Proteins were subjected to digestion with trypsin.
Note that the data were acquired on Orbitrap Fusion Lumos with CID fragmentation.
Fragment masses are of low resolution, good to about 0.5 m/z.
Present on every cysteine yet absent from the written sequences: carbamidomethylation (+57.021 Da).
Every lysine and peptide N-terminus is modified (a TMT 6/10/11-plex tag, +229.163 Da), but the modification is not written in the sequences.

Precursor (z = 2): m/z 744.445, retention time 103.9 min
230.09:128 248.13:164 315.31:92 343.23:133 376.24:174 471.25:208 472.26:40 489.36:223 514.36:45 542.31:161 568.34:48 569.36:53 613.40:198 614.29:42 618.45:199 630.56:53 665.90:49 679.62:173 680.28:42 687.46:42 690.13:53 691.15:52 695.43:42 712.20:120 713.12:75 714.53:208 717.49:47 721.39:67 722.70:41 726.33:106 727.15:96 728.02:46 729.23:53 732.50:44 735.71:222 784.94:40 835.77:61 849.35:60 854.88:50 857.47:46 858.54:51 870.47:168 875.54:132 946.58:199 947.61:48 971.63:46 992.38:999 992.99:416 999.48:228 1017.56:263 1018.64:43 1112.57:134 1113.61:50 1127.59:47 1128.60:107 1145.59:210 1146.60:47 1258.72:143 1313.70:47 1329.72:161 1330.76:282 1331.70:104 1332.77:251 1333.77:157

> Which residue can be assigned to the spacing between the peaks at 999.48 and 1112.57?
The spacing comes out at 113.09. That corresponds to leucine or isoleucine (L/I), residue mass 113.08.

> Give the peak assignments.
y1	376.24
y2	489.36
y3	618.45
y5	875.54
y6	946.58
y7	1017.56
y8	1145.59
b1	343.23
b2	471.25
b3	542.31
b4	613.40
b6	870.47
b7	999.48
b8	1112.57
y5-H2O	857.47
y5-NH3	858.54
y8-H2O	1127.59
y8-NH3	1128.60
a1	315.31
a3	514.36
prec-H2O^2+	735.71
b4 isotope	614.29
y6 isotope	947.61
y7 isotope	1018.64
b8 isotope	1113.61
y8 isotope	1146.60

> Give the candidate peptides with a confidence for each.
LQAAQEELK
Confidence in the match: very strong